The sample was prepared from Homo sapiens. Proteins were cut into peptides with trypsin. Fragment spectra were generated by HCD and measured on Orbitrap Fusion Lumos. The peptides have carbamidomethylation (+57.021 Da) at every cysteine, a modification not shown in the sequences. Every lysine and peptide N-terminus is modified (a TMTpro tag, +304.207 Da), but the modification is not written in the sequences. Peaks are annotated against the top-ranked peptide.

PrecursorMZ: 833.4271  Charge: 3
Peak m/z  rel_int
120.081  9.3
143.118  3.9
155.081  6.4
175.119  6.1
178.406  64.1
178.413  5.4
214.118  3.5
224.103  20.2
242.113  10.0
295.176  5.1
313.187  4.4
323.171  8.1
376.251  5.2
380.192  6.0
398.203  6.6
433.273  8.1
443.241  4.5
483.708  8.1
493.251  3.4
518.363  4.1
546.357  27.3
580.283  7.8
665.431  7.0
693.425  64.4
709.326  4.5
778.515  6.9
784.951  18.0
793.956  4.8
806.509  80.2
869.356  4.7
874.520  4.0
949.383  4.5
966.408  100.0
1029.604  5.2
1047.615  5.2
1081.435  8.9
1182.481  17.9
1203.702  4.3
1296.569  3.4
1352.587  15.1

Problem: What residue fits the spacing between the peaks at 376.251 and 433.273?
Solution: Between the peaks lies a gap of 57.022, matching glycine (G), for which the residue mass is 57.021.

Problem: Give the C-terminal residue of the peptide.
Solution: Arginine (R).

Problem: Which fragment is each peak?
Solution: 175.119 = y1 +R, 493.251 = y4 +GNF, 580.283 = y5 +S, 709.326 = y6 +E, 869.356 = y7 +C, 966.408 = y8 +P, 483.708 = y8 2+, 1081.435 = y9 +D, 1182.481 = y10 +T, 1352.587 = y12 +GI, 376.251 = b1 +A, 433.273 = b2 +G, 546.357 = b3 +L, 693.425 = b4 +F, 806.509 = b5 +L, 1047.615 = b8 +PGS, 1203.702 = b10 +VG, 949.383 = y8-NH3, 1029.604 = b8-H2O, 518.363 = a3, 665.431 = a4, 778.515 = a5, 155.081 = int PG, 224.103 = int PGS-H2O, 242.113 = int PGS, 398.203 = int PGSVG, 120.081 = F immonium

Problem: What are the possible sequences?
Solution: AGLFLPGSVGITDPCESGNFR
Probability correct: 0.99
Alternatives: none